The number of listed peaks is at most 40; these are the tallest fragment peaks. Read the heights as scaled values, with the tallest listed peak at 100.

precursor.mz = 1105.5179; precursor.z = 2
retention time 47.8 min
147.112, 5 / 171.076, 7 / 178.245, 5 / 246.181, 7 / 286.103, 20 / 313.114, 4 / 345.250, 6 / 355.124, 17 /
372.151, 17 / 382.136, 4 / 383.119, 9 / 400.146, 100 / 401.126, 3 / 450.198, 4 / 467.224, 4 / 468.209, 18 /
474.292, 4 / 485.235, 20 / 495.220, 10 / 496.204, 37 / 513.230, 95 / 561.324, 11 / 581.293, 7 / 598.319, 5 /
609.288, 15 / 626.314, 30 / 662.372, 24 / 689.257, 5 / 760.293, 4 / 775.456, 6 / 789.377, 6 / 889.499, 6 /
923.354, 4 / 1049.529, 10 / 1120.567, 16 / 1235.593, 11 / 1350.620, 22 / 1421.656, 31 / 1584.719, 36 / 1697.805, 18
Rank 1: (+26)-SGDNILYADDAC(cam)NITSEVVK 0.65; alternatively something unlisted 0.35
What each peak is: {"147.112": "y1 +K", "246.181": "y2 +V", "345.250": "y3 +V", "474.292": "y4 +E", "561.324": "y5 +S", "662.372": "y6 +T", "775.456": "y7 +I", "889.499": "y8 +N", "1049.529": "y9 +C(cam)", "1120.567": "y10 +A", "1235.593": "y11 +D", "1350.620": "y12 +D", "1421.656": "y13 +A", "1584.719": "y14 +Y", "1697.805": "y15 +L", "171.076": "b2 +(+26)-SG", "286.103": "b3 +D", "400.146": "b4 +N", "513.230": "b5 +I", "626.314": "b6 +L", "789.377": "b7 +Y", "382.136": "b4-H2O", "383.119": "b4-NH3", "495.220": "b5-H2O", "496.204": "b5-NH3", "609.288": "b6-NH3", "372.151": "a4", "485.235": "a5", "598.319": "a6"}

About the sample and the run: The biological material was derived from Prevotella intermedia ATCC 25611 = DSM 20706. Sample conditions: strain: ATCC 25611. Proteins were proteolysed with trypsin. Mass spectrometer used: Orbitrap Fusion Lumos.